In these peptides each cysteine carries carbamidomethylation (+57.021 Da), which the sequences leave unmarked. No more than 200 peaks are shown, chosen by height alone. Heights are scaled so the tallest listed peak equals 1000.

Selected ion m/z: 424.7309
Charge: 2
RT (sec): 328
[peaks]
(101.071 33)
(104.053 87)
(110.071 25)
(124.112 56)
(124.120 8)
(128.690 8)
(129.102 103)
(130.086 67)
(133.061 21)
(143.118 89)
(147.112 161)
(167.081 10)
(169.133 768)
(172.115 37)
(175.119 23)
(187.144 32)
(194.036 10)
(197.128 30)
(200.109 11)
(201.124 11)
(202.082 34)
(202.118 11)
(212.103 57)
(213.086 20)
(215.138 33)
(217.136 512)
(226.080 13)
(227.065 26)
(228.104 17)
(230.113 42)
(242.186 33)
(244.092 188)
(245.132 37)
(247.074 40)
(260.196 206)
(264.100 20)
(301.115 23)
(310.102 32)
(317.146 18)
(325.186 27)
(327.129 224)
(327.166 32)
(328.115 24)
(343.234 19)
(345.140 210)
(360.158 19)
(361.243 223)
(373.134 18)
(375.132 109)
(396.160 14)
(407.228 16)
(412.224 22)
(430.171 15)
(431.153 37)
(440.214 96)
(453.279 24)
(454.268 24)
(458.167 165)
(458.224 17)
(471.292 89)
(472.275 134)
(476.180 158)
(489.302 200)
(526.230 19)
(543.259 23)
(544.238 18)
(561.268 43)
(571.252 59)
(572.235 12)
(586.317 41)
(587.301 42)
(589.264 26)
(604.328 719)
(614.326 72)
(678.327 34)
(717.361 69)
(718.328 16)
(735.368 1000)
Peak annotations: Imm-Q 101.071 | Imm-M 104.053 | y1-H2O 129.102 | y1-NH3 130.086 | y1 147.112 | internal TL-CO 187.144 | internal TL-H2O 197.128 | internal QT-CO 202.118 | internal QT-H2O 212.103 | internal TL 215.138 | a2 217.136 | internal QT 230.113 | y2-H2O 242.186 | internal DQ 244.092 | b2 245.132 | internal MD 247.074 | y2 260.196 | internal DQT-H2O 327.129 | y3-H2O 343.234 | internal DQT 345.140 | b3 360.158 | y3 361.243 | internal MDQ 375.132 | internal DQTL 458.224 | y4-H2O 471.292 | y4-NH3 472.275 | internal MDQT 476.180 | y4 489.302 | a5 561.268 | b5-H2O 571.252 | b5-NH3 572.235 | y5-H2O 586.317 | y5-NH3 587.301 | b5 589.264 | y5 604.328 | y6-H2O 717.361 | y6 735.368
Proposed sequence: IMDQTLK, probability 99%
Molecular formula: C36H65N9O12S
Monoisotopic mass: 847.4473 Da
Matched intensity: 72%
Bonds covered: 6 of 6
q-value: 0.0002
Measured neutral mass: 847.447 Da
Order not shown by the fragments: none

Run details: Digestion protease: trypsin. Instrument = Orbitrap Fusion Lumos.